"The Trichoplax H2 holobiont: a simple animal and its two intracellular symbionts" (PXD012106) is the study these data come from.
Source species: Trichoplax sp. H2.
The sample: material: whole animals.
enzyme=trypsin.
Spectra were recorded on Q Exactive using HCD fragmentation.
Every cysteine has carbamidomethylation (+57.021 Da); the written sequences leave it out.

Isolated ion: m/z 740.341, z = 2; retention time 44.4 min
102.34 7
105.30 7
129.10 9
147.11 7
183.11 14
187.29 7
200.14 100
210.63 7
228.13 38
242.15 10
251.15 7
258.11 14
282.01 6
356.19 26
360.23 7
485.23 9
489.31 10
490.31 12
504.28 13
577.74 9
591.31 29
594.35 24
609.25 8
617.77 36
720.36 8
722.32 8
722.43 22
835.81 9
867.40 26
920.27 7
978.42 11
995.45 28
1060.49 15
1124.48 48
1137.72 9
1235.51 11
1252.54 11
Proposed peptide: NLQEQM[Oxidation]ESGSNVK [0.99]
Matched intensity: 73%
Bond coverage: 9 of 12
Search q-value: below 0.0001
From protein: W2 domain-containing protein (TRIADDRAFT_63688, B3RQ61)
Measured neutral mass: 1478.667 Da
Identified fragments: {"y1-H2O": 129.10, "y1": 147.11, "a2": 200.14, "b2": 228.13, "internal LQ": 242.15, "internal QE": 258.11, "b3": 356.19, "y3": 360.23, "b4": 485.23, "y5": 504.28, "y6": 591.31, "y11-H2O(2+)": 617.77, "y7": 720.36, "y8": 867.40, "y9-NH3": 978.42, "y9": 995.45, "y10-CH4SO": 1060.49, "y10": 1124.48, "y11-NH3": 1235.51, "y11": 1252.54}